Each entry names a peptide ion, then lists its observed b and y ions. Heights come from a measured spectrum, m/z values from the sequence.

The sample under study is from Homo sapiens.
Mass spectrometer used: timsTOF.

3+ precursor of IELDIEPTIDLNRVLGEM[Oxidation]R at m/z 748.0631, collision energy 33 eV
243.134; I=50 (b2)
471.245; I=46 (b4)
716.882; I=37 (y12²⁺)
810.424; I=26 (b7)
811.443; I=27 (b14²⁺)
886.472; I=100 (y15²⁺)
943.986; I=71 (y16²⁺)
1000.528; I=50 (y17²⁺)
1065.049; I=27 (y18²⁺)
1432.758; I=6 (y12)

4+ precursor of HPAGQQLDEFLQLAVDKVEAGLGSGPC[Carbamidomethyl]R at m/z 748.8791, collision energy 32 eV
317.142; I=78 (y6²⁺)
488.728; I=91 (b9²⁺)
489.224; I=39 (y4)
562.262; I=100 (b10²⁺)
576.256; I=47 (y5)
618.804; I=65 (b11²⁺)
619.295; I=50 (b6)
633.277; I=86 (y6)
732.379; I=60 (b7)
739.375; I=59 (b13²⁺)
758.383; I=91 (y15²⁺)
774.894; I=69 (b14²⁺)
803.383; I=36 (y8)
814.925; I=59 (y16²⁺)
847.406; I=43 (b8)
874.420; I=37 (y9)
976.448; I=36 (b9)
1003.463; I=70 (y10)
1123.517; I=42 (b10)

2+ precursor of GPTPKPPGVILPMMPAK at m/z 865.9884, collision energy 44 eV
315.203; I=57 (y3)
353.182; I=56 (b4)
481.277; I=100 (b5)
578.330; I=47 (b6)
674.336; I=53 (y6)
787.420; I=30 (y7)
944.556; I=63 (b10)
1056.594; I=19 (y10)
1057.641; I=33 (b11)
1153.647; I=58 (y11)
1250.700; I=36 (y12)
1416.774; I=29 (b14)

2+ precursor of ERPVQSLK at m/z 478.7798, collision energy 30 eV
286.151; I=27 (b2)
347.229; I=19 (y3)
475.287; I=16 (y4)
482.272; I=42 (b4)
574.356; I=6 (y5)
610.331; I=53 (b5)
671.409; I=30 (y6)
697.363; I=100 (b6)
810.447; I=27 (b7)
827.510; I=15 (y7)

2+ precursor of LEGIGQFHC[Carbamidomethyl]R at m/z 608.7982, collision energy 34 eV
413.239; I=100 (b4)
472.209; I=57 (y3)
619.277; I=73 (y4)
804.357; I=76 (y6)
974.463; I=57 (y8)
1103.505; I=94 (y9)

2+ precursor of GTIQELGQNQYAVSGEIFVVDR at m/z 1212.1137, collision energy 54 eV
389.214; I=74 (y3)
488.283; I=79 (y4)
529.262; I=58 (b5)
635.351; I=78 (y5)
642.346; I=100 (b6)
699.367; I=61 (b7)
748.435; I=18 (y6)
827.426; I=75 (b8)
934.499; I=74 (y8)
941.469; I=60 (b9)
1021.531; I=80 (y9)
1120.600; I=47 (y10)
1191.637; I=31 (y11)
1232.591; I=50 (b11)
1354.700; I=55 (y12)
1402.696; I=43 (b13)

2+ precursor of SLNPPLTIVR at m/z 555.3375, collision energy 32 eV
315.166; I=14 (b3)
387.271; I=18 (y3)
488.319; I=25 (y4)
601.403; I=23 (y5)
622.356; I=20 (b6)
698.456; I=100 (y6)
795.509; I=74 (y7)
836.488; I=16 (b8)
909.552; I=16 (y8)